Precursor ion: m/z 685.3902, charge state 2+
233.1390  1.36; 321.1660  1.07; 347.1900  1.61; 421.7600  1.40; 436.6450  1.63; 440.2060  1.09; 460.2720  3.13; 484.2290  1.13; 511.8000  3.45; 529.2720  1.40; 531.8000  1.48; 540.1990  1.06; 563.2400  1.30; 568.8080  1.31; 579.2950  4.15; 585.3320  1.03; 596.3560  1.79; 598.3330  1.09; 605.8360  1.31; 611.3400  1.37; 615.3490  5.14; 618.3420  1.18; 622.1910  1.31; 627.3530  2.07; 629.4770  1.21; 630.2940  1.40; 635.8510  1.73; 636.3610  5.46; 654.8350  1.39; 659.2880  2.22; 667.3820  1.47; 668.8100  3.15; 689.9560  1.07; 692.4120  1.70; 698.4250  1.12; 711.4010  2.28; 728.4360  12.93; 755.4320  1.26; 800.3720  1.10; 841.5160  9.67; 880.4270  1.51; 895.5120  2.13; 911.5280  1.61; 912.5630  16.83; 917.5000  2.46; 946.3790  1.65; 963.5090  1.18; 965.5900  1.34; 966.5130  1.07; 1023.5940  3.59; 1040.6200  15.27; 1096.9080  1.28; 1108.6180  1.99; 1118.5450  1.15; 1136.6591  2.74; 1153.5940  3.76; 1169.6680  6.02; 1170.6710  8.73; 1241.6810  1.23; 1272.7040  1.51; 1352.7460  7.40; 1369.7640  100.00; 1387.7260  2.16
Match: VTEQALLRPQSK, secure
Mods: none; Molecular formula: C59H104N18O19; Calculated mass: 1368.7725 Da; Matched intensity: 35%; Species: Homo sapiens; Stretches of unproven order: P9-Q10, S11-K12
Interpreted peaks:
440.2060 → b4-H2O
511.8000 → y9-H2O++
529.2720 → b5
585.3320 → y10++
598.3330 → y5-NH3
615.3490 → y5
627.3530 → y11-NH3++
635.8510 → y11++
711.4010 → y6-NH3
728.4360 → y6
755.4320 → b7
841.5160 → y7
911.5280 → b8
912.5630 → y8
1023.5940 → y9-NH3
1040.6200 → y9
1136.6591 → b10
1169.6680 → y10
1170.6710 → y10 iso1

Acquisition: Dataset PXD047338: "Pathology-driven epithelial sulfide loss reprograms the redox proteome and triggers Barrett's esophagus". Sampled organism(s): Homo sapiens. The digesting enzyme was trypsin. These spectra were measured on timsTOF Pro 2.